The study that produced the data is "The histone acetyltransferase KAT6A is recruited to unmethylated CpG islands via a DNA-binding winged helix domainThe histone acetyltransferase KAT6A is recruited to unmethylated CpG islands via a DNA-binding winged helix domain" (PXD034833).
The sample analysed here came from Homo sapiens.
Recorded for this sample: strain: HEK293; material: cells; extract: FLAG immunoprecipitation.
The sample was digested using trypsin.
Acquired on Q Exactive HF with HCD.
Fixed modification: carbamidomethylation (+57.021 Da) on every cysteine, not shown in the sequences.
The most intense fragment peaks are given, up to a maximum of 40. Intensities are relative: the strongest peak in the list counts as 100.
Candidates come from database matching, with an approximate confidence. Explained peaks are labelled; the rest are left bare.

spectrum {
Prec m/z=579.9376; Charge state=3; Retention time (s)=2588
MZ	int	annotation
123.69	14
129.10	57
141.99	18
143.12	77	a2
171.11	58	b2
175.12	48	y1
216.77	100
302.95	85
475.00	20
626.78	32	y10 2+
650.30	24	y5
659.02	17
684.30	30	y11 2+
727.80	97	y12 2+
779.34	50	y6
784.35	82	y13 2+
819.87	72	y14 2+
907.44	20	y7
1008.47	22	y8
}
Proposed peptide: VALSDDETKETENMR (prob. 0.99)
Modified residues: none
Elemental formula: C69H116N20O30S
Theoretical neutral mass: 1736.7887 Da
Precursor mass error: +1.3 ppm
Explained intensity: 66%
Bond coverage: 10 of 14
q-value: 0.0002
Source protein: DNA polymerase delta subunit 3 (POLD3, Q15054)
Neutral mass: 1736.791 Da
Residues whose order the peaks leave open: D6-E7, T11-M14